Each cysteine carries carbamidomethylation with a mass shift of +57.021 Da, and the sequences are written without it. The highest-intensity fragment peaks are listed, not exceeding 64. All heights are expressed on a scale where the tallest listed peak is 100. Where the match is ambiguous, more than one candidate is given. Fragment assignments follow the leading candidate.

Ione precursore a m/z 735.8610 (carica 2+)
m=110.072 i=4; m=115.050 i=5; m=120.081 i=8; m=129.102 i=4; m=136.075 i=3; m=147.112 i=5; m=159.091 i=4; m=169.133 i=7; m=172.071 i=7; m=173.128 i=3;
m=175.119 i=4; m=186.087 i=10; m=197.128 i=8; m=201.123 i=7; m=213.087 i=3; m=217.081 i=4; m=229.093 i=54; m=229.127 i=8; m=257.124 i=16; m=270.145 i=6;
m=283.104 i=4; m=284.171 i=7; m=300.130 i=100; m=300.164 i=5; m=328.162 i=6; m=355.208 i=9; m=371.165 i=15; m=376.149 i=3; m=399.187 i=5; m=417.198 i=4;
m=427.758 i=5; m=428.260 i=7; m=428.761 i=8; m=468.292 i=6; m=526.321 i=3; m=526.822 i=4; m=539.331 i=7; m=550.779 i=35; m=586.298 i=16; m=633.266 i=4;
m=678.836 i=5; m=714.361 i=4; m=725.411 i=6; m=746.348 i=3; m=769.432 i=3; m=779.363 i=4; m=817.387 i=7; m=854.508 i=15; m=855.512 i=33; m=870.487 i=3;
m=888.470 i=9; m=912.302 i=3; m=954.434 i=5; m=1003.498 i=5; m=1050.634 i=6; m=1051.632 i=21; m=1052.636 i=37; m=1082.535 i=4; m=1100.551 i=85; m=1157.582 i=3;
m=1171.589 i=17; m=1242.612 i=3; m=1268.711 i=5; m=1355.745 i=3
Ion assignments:
147.112: y1 +K
284.171: y2 +H
355.208: y3 +A
468.292: y4 +L
539.331: y5 +A
725.411: y6 +W
888.470: y7 +Y
1003.498: y8 +D
1100.551: y9 +P
550.779: y9^2+
1171.589: y10 +A
586.298: y10^2+
678.836: y13^2+ +GGA
115.050: b1 +[Carbamyl]-A
172.071: b2 +G
229.093: b3 +G
300.130: b4 +A
371.165: b5 +A
129.102: y1-18
1082.535: y9-18
186.087: int. GGA
213.087: int. PD
257.124: int. GGAA
376.149: int. PDY
633.266: int. PDYWA
746.348: int. PDYWAL
110.072: imm(H)
136.075: imm(Y)
159.091: imm(W)
First choice: [Carbamyl]-AGGAAPDYWALAHK (confident, 99%)
Theoretical neutral mass: 1469.7052 Da
Mass error: +1.6 ppm
Backbone bonds with an ion: 13 of 13
Protein's organism: Homo sapiens
Observed mass: 1469.707 Da

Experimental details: Sample source (organism): Homo sapiens. The sample: strain: U2OS; treatment: hydroxyurea; time: 2 h; extract: His10-SUMO-2 conjugate purification (denaturing). Protease used: trypsin. The fragmentation method was HCD.